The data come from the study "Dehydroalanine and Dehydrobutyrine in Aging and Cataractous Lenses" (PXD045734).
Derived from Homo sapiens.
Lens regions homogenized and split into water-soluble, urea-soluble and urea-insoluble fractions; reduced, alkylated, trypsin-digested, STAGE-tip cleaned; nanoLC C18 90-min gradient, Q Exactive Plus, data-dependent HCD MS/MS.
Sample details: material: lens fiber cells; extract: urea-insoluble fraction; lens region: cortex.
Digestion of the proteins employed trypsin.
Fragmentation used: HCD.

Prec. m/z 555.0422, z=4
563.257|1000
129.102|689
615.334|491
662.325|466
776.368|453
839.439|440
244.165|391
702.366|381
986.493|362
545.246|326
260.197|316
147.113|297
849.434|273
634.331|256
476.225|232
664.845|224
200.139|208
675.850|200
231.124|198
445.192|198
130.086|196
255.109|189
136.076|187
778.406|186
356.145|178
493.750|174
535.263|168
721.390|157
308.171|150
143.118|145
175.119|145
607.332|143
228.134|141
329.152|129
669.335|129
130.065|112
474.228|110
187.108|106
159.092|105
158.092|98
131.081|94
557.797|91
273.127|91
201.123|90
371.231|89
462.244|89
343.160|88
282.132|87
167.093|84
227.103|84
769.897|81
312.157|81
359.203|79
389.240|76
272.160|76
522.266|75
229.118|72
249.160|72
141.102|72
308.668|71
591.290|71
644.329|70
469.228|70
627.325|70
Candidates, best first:
1) (cam)-DRFSVNLDVKHFSPEELK | leaning, 70%
2) other | doubtful, 30%
Measured neutral mass: 2216.140 Da
Fragment assignments:
129.102	y1-H2O
130.086	y1-NH3
147.113	y1
187.108	SV internal
200.139	NL-CO internal
201.123	LD-CO internal
227.103	PE internal
228.134	NL internal
229.118	LD internal
260.197	y2
273.127	b4-H2O 2+
282.132	b4 2+
308.171	y5 2+
343.160	NLD internal
356.145	PEE internal
371.231	y3-H2O
389.240	y3
469.228	PEEL internal
476.225	b3
493.750	y8 2+
535.263	a4
545.246	b4-H2O
557.797	y9 2+
563.257	b4
607.332	y10 2+
615.334	y5
634.331	a5
662.325	b5
664.845	y11 2+
675.850	b11-H2O 2+
702.366	y6
721.390	y12 2+
769.897	y13-NH3 2+
776.368	b6
778.406	y13 2+
849.434	y7
986.493	y8